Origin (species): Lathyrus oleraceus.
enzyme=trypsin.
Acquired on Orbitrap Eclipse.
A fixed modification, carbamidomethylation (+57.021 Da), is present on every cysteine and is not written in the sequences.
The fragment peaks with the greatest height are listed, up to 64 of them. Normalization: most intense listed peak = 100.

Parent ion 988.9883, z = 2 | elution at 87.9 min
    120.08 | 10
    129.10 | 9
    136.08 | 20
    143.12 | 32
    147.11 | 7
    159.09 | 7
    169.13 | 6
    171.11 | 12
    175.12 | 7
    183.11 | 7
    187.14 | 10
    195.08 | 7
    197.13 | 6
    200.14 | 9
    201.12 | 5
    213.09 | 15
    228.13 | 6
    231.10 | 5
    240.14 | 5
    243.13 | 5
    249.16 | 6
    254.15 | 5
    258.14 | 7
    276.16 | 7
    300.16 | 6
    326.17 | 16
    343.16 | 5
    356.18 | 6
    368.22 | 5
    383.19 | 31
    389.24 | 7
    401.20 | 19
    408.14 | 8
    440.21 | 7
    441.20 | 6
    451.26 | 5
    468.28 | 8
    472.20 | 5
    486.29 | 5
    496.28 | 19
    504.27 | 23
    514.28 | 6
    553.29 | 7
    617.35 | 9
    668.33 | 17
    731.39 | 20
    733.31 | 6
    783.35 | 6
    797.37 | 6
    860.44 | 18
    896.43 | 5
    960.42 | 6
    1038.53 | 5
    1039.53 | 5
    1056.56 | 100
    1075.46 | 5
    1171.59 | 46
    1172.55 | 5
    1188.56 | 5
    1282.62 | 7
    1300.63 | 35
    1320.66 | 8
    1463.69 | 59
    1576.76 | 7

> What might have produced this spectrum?
GIETLYEDPVENIDIEK, firm, 99%

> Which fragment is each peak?
129.10,y1-18
136.08,immonium Y
143.12,a2
147.11,y1
169.13,int PV-28
171.11,b2
197.13,int PV
200.14,int NI-28
213.09,int DP
228.13,int NI
231.10,int ET
243.13,int IE
258.14,y2-18
276.16,y2
300.16,b3
326.17,int PVE
343.16,int VEN
383.19,b4-18
389.24,y3
401.20,b4
408.14,int YED
440.21,int PVEN
441.20,int EDPV
472.20,int ENID
486.29,a5
496.28,b5-18
504.27,y4
514.28,b5
553.29,int PVENI
617.35,y5
668.33,int PVENID
731.39,y6
860.44,y7
1039.53,y9-17
1056.56,y9
1171.59,y10
1282.62,y11-18
1300.63,y11
1463.69,y12
1576.76,y13

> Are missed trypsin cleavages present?
None present.

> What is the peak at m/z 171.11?
The peak at m/z 171.11 is assigned to b2, which represents the first 2 residues (GI), charge 1+.

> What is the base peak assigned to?
At m/z 1056.56 the ion is y9, which denotes the last 9 residues (PVENIDIEK), charge 1+.